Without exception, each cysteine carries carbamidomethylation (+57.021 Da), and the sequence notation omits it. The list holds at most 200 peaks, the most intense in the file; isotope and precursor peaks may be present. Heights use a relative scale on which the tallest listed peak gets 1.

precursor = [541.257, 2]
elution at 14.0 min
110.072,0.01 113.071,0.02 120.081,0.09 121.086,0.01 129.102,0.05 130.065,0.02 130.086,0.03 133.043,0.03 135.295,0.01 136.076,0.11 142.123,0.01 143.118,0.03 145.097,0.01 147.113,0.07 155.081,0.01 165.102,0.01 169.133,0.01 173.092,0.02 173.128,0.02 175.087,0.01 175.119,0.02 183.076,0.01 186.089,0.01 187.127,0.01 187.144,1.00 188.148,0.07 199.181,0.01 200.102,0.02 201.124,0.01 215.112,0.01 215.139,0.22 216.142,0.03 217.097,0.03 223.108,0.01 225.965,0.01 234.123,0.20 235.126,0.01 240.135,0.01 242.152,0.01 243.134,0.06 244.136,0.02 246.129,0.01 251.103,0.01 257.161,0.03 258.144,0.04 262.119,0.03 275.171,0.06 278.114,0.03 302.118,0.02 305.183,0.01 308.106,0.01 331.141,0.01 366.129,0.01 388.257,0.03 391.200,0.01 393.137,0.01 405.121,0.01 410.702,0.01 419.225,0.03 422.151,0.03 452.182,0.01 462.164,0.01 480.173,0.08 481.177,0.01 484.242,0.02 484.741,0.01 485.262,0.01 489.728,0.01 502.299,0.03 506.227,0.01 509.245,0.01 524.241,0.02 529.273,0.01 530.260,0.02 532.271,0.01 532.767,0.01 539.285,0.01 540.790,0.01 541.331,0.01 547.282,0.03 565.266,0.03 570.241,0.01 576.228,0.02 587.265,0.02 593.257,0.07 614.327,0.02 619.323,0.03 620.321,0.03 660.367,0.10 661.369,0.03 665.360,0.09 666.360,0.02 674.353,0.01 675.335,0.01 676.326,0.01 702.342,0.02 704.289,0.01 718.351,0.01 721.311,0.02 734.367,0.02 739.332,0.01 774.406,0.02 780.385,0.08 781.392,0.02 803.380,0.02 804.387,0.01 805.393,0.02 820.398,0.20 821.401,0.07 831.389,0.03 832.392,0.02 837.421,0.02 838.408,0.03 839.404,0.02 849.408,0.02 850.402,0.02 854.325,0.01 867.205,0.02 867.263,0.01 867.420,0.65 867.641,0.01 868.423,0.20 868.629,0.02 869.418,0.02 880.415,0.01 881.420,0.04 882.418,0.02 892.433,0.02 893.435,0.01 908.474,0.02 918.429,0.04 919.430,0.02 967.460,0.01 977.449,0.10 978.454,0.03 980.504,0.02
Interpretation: NFCLQNASK (99%)
Bonds covered: 7 of 8
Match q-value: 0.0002
Residues the ladder does not order: A7-S8
Ion assignments: 147.113 = y1 +K | 305.183 = y3 +AS | 419.225 = y4 +N | 547.282 = y5 +Q | 660.367 = y6 +L | 820.398 = y7 +C | 410.702 = y7(2+) | 967.460 = y8 +F | 484.242 = y8(2+) | 262.119 = b2 +NF | 422.151 = b3 +C | 129.102 = y1-18 | 130.086 = y1-17 | 529.273 = y5-18 | 530.260 = y5-17 | 803.380 = y7-17 | 405.121 = b3-17 | 234.123 = a2 | 120.081 = imm F | 133.043 = imm C(cam) | 121.086 = imm F M+1 | 235.126 = a2 M+1 | 484.741 = y8(2+) M+1 | 661.369 = y6 M+1 | 804.387 = y7-17 M+1 | 821.401 = y7 M+1

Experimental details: Sample organism: Scophthalmus maximus. Experimental condition: material: liver lipid droplets; time: 48 hours post-injection; treatment: PBS injection (control). Digestion enzyme: trypsin. Peptides were fragmented with HCD and the spectra were recorded on Q Exactive HF.